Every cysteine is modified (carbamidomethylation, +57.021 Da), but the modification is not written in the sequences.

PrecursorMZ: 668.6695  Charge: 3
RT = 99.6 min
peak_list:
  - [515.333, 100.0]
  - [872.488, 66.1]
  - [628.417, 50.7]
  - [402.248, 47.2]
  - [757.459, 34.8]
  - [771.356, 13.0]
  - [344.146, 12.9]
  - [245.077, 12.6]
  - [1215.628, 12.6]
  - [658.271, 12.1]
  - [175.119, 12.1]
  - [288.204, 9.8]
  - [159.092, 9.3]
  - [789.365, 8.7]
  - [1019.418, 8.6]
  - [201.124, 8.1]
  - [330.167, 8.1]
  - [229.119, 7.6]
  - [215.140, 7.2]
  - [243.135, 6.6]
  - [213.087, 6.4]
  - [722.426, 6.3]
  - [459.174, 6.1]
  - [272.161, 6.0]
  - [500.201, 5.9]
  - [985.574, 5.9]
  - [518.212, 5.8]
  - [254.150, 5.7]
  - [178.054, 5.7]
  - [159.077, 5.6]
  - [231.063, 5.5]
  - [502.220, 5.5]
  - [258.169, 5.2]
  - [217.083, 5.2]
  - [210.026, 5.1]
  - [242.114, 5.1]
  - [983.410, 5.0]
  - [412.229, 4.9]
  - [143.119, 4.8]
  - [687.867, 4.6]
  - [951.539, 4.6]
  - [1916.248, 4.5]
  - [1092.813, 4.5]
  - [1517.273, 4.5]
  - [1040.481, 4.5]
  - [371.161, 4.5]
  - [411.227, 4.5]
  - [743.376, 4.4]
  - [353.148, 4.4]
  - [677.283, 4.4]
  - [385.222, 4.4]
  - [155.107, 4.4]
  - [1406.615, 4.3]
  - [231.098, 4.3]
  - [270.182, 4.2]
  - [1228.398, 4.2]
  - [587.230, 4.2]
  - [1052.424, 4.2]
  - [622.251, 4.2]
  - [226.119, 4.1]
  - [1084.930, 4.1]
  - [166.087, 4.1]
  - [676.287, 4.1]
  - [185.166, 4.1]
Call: GTTEESAIDDLDEILNIR, almost certain
Modified residues: none; Monoisotopic mass: 2002.9695 Da; Bond coverage: 12 of 17; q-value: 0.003; Termini: one end was not made by the enzyme
Peak labels: [(515.33, "y4"), (872.49, "y7"), (628.42, "y5"), (402.25, "y3"), (757.46, "y6"), (771.36, "b8-H2O"), (344.15, "int IDD"), (245.08, "int DE"), (1215.63, "y10"), (658.27, "b7-H2O"), (175.12, "y1"), (288.20, "y2"), (789.37, "b8"), (1019.42, "b10"), (201.12, "int ID-CO"), (229.12, "int ID"), (215.14, "int EI-CO"), (243.14, "int EI"), (213.09, "int TE-H2O"), (459.17, "int DDLD"), (272.16, "int SAI"), (500.20, "b5-H2O"), (985.57, "y8"), (518.21, "b5"), (254.15, "int SAI-H2O"), (159.08, "b2"), (231.06, "int DD"), (258.17, "y4++"), (217.08, "int ES"), (242.11, "b3-H2O"), (371.16, "b4-H2O"), (385.22, "y3-NH3"), (231.10, "int TE"), (587.23, "b6-H2O"), (676.29, "b7")]

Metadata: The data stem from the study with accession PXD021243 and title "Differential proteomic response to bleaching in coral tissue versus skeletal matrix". The sample: organism: Montipora capitata; material: skeletal matrix; treatment: non-bleached. The sample was digested using trypsin. How were the spectra acquired? On Q Exactive, using HCD.